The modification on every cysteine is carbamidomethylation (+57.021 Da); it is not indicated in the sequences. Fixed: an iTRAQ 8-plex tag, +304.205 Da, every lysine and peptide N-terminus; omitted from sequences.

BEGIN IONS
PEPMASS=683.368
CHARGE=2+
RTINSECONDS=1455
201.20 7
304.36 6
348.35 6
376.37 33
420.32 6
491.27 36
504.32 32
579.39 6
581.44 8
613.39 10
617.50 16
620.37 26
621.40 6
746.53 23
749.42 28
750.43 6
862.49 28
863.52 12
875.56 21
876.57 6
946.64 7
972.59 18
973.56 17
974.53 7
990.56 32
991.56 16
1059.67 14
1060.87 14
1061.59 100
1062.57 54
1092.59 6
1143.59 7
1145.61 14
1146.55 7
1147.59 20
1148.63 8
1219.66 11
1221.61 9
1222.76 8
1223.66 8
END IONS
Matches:
1. AQLEEASSAR (very strong)
Modifications: only the fixed ones | Calculated monoisotopic mass: 1364.7203 Da | Matched intensity: 52% | Backbone bonds with an ion: 6 of 9 | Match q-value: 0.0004 | Protein: Alpha-internexin (Ina, P23565) | Residues: 152-161 | Order not fixed by the main ion series: S7-R10
Peak annotations:
ion	m/z
a1	348.35
b1	376.37
y4	420.32
y5	491.27
b2	504.32
b3	617.50
y6	620.37
y6 isotope	621.40
b4	746.53
y7	749.42
y7 isotope	750.43
y8	862.49
y8 isotope	863.52
b5	875.56
b5 isotope	876.57
b6	946.64
y9-H2O	972.59
y9	990.56
y9 isotope	991.56
a8	1092.59

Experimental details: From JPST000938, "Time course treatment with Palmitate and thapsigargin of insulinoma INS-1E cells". This sample is of Rattus rattus origin. Experimental condition: material: INS-1E insulinoma cells; strain: INS-1E. The digestion used trypsin. Spectra were acquired by CID fragmentation; the instrument was LTQ Orbitrap Velos. Low-resolution MS/MS; allow 0.5 m/z on fragment masses.